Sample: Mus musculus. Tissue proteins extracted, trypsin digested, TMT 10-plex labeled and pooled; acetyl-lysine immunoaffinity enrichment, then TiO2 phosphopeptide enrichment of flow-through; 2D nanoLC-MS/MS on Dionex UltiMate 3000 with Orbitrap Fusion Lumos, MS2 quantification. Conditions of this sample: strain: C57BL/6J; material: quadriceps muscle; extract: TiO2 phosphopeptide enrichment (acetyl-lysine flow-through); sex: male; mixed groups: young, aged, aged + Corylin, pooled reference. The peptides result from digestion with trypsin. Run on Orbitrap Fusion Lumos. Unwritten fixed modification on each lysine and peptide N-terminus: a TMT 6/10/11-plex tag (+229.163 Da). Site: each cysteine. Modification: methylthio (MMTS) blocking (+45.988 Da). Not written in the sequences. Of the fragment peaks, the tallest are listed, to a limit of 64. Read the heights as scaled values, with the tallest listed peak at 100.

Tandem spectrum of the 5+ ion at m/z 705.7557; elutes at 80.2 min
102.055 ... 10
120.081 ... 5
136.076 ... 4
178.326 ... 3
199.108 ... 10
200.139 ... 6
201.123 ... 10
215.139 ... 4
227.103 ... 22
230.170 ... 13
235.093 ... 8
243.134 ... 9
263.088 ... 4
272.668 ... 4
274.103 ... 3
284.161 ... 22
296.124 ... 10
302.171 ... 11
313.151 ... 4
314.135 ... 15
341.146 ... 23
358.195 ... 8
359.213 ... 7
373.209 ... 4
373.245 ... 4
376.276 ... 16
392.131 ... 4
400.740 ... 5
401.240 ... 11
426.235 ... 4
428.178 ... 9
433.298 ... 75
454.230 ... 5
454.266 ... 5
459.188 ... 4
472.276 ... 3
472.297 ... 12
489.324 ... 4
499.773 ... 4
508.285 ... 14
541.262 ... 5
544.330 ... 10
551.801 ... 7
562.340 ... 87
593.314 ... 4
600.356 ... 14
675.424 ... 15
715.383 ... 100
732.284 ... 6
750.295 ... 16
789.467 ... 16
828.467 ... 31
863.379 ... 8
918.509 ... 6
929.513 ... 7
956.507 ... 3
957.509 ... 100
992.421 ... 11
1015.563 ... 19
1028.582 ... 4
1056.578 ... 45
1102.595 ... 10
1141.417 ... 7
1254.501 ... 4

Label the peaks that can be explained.
y1 +K at 376.276, y2 +G at 433.298, y3 +E at 562.340, y4 +I at 675.424, y5 +N at 789.467, y6 +E at 918.509, y7 +P at 1015.563, y7 2+ at 508.285, y8 +S at 1102.595, y8 2+ at 551.801, b1 +E at 359.213, b2 +L at 472.297, b3 +Q at 600.356, b4 +D at 715.383, b5 +I at 828.467, b6 +E at 957.509, b7 +V at 1056.578, y3-H2O at 544.330, y3-H2O 2+ at 272.668, y7-NH3 2+ at 499.773, a6 at 929.513, a7 at 1028.582, internal-PE-CO at 199.108, internal-IS at 201.123, internal-IE-CO at 215.139, internal-PE at 227.103, internal-CI-CO at 235.093, internal-IE at 243.134, internal-CI at 263.088, internal-SGE at 274.103, internal-PES-H2O at 296.124, internal-PES at 314.135, internal-PEN at 341.146, internal-LEC at 392.131, internal-SPEN at 428.178, internal-PENI at 454.230, E immonium at 102.055, Y immonium at 136.076, tag ion at 230.170

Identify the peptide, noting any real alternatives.
ELQDIEVPESYSGELECIISPENIEGK
Confidence: 0.99

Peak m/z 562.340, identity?
m/z: 562.340 | Ion: y3 | Description: the last 3 residues (EGK), charge 1+